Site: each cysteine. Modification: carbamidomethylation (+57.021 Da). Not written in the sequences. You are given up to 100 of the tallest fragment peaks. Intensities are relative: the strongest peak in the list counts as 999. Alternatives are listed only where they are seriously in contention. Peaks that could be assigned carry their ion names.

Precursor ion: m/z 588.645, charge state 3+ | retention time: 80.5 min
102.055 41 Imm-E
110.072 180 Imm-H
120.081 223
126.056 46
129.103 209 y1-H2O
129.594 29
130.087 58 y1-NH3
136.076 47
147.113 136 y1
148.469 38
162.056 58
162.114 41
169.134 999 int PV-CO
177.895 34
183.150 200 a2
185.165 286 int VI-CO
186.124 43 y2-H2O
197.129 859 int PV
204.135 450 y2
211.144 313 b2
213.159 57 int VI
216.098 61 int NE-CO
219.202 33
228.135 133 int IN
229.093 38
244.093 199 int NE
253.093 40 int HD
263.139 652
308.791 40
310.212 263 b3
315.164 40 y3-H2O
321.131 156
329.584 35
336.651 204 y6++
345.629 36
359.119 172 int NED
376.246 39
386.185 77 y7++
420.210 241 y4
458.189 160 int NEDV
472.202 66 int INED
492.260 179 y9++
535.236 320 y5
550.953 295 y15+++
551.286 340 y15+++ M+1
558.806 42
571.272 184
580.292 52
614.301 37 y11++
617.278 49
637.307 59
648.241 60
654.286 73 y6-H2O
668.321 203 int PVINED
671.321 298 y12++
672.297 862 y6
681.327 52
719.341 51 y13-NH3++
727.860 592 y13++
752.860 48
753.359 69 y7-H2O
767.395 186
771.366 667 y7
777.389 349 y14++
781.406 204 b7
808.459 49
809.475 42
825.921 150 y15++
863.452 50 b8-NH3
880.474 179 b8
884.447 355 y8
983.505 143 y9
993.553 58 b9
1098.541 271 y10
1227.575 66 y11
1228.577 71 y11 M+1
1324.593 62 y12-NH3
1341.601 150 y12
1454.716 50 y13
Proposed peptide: IPVINEDVIVHDSEGK, high
Modified residues: none
Chemical formula: C77H126N20O27
Monoisotopic mass: 1762.9101 Da
Bonds covered: 14 of 15
Protein match: Putative alpha-mannosidase (RchiOBHm_Chr2g0176471, A0A2P6S6P1)
Measured neutral mass: 1762.913 Da
Stretches of unproven order: S13-E14

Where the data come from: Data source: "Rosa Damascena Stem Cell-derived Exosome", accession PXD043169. Species: Rosa x damascena. Recorded for this sample: material: stem cell-derived exosome; extract: SDS-PAGE in-gel tryptic digest. The protease here was trypsin. The experiment used Q Exactive as its mass spectrometer.